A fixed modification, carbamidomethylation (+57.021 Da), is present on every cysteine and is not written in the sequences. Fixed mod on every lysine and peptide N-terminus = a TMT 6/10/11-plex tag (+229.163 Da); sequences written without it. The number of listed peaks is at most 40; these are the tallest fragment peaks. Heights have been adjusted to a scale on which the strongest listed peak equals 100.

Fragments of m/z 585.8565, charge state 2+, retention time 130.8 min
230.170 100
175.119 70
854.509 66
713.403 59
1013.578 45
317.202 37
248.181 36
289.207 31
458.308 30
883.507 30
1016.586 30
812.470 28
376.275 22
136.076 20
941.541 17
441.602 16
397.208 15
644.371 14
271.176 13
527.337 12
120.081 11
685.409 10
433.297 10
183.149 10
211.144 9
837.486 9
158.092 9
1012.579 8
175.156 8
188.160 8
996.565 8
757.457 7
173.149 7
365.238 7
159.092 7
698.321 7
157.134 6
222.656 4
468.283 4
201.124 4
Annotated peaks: 175.119 -> y(1) +R, 458.308 -> y(4) +VAI, 644.371 -> y(6) +GE, 757.457 -> y(7) +L, 854.509 -> y(8) +P, 317.202 -> b(1) +S, 527.337 -> b(3) +PL, 713.403 -> b(5) +GE, 812.470 -> b(6) +V, 883.507 -> b(7) +A, 158.092 -> y(1)-NH3, 271.176 -> y(2)-NH3, 837.486 -> y(8)-NH3, 289.207 -> a(1), 685.409 -> a(5), 183.149 -> internal PL-CO, 211.144 -> internal PL, 397.208 -> internal PLGE, 230.170 -> cleaved tag
Proposed sequence: SPLGEVAIR
Conf.: near certain
Mods: only the fixed ones | Formula: C49[13C]4H92N13[15N]O15 | Mass error: +1.1 ppm | Share of listed intensity explained: 66% | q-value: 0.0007 | Protein's organism: Homo sapiens

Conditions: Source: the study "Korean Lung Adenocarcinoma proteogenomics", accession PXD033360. The sample was taken from Homo sapiens. Peptides were generated by digestion with trypsin. Fragmentation was carried out by HCD, with Q Exactive as the instrument.